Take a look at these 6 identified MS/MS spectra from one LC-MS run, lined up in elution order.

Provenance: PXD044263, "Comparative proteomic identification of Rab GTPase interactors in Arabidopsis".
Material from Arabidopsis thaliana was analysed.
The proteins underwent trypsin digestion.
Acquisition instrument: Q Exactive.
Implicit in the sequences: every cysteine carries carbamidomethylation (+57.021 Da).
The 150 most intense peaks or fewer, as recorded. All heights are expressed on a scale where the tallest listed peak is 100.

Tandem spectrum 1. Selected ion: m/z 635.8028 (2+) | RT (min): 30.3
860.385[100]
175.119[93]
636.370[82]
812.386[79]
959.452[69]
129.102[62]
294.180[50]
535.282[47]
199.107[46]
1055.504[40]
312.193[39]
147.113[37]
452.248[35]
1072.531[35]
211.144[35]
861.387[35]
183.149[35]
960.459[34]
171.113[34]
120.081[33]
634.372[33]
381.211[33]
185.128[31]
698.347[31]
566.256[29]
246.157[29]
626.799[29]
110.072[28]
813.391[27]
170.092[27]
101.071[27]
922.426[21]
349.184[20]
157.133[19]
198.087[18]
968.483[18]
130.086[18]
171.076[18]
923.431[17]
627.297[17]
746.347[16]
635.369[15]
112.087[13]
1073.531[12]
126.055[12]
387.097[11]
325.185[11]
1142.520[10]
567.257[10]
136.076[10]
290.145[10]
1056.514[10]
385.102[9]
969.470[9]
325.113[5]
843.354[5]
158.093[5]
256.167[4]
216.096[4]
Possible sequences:
1. QSSGVNYSVSSR: very high
Precursor mass error: -3.1 ppm
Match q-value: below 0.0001
Assigned peaks: 175.119 y1, 349.184 y3, 535.282 y5, 698.347 y6, 812.386 y7, 968.483 y9, 1055.504 y10, 1142.520 y11, 216.096 b2, 922.426 b9, 158.093 y1-NH3, 198.087 b2-H2O, 101.071 a1, 626.799 parent-H2O^2, 112.087 imm(R-NH3), 136.076 imm(Y), 627.297 parent-H2O^2 isotope, 813.391 y7 isotope, 923.431 b9 isotope, 1056.514 y10 isotope
Probably mixed in: TPLVNNQEEAR/2 at m/z 635.83, with 199.107 b2, 246.157 y2, 312.193 b3, 746.347 y6, 860.385 y7, 959.452 y8, 1072.531 y9

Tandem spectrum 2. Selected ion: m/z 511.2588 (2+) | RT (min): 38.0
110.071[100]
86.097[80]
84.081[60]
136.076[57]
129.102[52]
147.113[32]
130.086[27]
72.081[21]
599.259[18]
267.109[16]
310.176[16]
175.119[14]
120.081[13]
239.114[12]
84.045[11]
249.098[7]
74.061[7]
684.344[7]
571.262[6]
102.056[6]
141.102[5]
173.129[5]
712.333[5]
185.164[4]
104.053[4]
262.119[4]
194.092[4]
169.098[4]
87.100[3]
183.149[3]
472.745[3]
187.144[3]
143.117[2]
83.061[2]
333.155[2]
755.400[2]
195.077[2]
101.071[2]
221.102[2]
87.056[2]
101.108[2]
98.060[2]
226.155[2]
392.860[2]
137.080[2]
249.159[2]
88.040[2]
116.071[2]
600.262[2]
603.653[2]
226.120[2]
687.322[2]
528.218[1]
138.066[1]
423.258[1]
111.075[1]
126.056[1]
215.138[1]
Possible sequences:
1. HEGFGALYK: very high
Precursor mass error: +0.2 ppm
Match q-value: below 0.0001
Assigned peaks: 147.113 y1, 310.176 y2, 423.258 y3, 755.400 y7, 267.109 b2, 528.218 b5, 599.259 b6, 712.333 b7, 129.102 y1-H2O, 130.086 y1-NH3, 249.098 b2-H2O, 239.114 a2, 571.262 a6, 684.344 a7, 262.119 int. GFG, 333.155 int. GFGA, 84.045 imm(E-H2O), 84.081 imm(K-NH3), 86.097 imm(L/I), 101.108 imm(K), 102.056 imm(E), 110.071 imm(H), 120.081 imm(F), 136.076 imm(Y), 87.100 imm(L/I) isotope, 111.075 imm(H) isotope, 137.080 imm(Y) isotope, 600.262 b6 isotope

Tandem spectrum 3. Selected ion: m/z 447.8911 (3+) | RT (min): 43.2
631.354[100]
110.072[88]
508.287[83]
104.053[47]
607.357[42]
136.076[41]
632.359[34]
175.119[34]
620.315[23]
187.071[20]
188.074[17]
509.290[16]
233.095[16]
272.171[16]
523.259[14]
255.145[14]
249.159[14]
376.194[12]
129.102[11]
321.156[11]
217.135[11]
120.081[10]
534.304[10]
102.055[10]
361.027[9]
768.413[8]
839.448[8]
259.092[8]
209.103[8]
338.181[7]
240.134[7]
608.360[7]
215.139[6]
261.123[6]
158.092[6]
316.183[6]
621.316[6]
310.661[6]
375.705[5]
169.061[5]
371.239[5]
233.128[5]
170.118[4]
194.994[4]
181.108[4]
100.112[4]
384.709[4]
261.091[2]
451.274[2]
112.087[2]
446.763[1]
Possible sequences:
1. MEELAHPYVPR: very high
Precursor mass error: -2.4 ppm
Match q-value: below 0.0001
Assigned peaks: 175.119 y1, 272.171 y2, 371.239 y3, 534.304 y4, 631.354 y5, 316.183 y5^2, 768.413 y6, 384.709 y6^2, 839.448 y7, 261.091 b2, 158.092 y1-NH3, 255.145 y2-NH3, 376.194 y6-NH3^2, 233.095 a2, 181.108 int. AH-CO, 209.103 int. AH, 233.128 int. PY-CO, 259.092 int. EE, 261.123 int. PY, 102.055 imm(E), 104.053 imm(M), 110.072 imm(H), 112.087 imm(R-NH3), 136.076 imm(Y), 632.359 y5 isotope

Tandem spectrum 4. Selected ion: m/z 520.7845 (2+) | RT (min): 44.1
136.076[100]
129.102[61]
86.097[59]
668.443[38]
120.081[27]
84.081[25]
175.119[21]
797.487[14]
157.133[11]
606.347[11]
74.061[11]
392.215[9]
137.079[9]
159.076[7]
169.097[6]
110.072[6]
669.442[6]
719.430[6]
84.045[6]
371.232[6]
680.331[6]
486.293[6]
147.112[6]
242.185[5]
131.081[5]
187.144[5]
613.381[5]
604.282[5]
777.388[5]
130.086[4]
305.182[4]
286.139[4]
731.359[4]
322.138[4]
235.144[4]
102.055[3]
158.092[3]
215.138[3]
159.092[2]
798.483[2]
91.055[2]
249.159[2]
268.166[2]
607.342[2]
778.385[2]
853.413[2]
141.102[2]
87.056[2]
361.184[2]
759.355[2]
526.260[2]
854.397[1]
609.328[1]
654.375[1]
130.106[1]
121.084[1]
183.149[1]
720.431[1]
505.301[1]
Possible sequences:
1. TGYLTLSSAK: very high
Precursor mass error: -0.5 ppm
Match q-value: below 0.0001
Assigned peaks: 147.112 y1, 305.182 y3, 392.215 y4, 505.301 y5, 606.347 y6, 719.430 y7, 159.076 b2, 322.138 b3, 129.102 y1-H2O, 130.086 y1-NH3, 74.061 a1, 131.081 a2, 187.144 int. LT-CO, 215.138 int. LT, 84.081 imm(K-NH3), 86.097 imm(L/I), 136.076 imm(Y), 130.106 y1-H2O isotope, 137.079 imm(Y) isotope, 720.431 y7 isotope

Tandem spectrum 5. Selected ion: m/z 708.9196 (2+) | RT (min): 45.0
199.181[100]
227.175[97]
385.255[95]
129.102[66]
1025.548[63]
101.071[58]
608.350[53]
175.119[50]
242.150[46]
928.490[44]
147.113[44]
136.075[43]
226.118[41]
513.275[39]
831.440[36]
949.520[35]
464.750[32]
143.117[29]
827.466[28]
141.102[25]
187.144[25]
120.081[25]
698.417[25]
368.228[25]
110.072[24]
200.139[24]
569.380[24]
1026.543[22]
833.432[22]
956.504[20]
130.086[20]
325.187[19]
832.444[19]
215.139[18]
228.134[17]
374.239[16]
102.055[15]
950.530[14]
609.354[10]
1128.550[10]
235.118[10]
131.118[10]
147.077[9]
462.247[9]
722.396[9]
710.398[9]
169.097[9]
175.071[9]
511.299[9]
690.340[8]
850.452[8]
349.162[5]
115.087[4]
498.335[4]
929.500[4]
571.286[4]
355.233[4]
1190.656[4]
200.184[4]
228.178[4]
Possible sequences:
1. ILLQVQNPHNIK: very high
Precursor mass error: -0.2 ppm
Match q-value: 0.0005
Assigned peaks: 147.113 y1, 374.239 y3, 511.299 y4, 608.350 y5, 722.396 y6, 850.452 y7, 949.520 y8, 1190.656 y10, 227.175 b2, 129.102 y1-H2O, 130.086 y1-NH3, 833.432 y7-NH3, 199.181 a2, 349.162 int. NPH, 355.233 int. LLQ, 462.247 int. PHNI, 101.071 imm(Q), 110.072 imm(H), 200.184 a2 isotope, 228.178 b2 isotope, 609.354 y5 isotope, 950.530 y8 isotope

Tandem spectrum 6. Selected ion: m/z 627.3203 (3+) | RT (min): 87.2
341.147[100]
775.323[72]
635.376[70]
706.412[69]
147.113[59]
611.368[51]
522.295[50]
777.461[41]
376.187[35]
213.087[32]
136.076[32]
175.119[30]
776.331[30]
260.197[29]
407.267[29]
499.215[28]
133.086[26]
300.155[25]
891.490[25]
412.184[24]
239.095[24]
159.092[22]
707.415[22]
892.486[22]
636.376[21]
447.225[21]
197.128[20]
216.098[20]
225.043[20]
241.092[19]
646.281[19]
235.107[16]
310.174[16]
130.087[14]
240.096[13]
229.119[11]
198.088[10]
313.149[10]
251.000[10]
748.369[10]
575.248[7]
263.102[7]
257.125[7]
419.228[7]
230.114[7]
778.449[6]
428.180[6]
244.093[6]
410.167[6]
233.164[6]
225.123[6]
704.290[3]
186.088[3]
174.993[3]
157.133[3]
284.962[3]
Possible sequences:
1. APDQSFELTNAAIDFLK: very high
Precursor mass error: +1.4 ppm
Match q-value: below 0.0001
Assigned peaks: 147.113 y1, 260.197 y2, 407.267 y3, 522.295 y4, 635.376 y5, 706.412 y6, 777.461 y7, 891.490 y8, 412.184 b4, 499.215 b5, 646.281 b6, 775.323 b7, 130.087 y1-NH3, 186.088 int. NA, 198.088 int. QS-H2O, 213.087 int. PD, 216.098 int. QS, 229.119 int. ID, 235.107 int. SF, 244.093 int. DQ, 257.125 int. NAA, 263.102 int. DF, 300.155 int. AID, 341.147 int. PDQ, 376.187 int. IDF, 428.180 int. PDQS, 447.225 int. AIDF, 575.248 int. PDQSF, 704.290 int. PDQSFE, 636.376 y5 isotope, 707.415 y6 isotope, 776.331 b7 isotope, 892.486 y8 isotope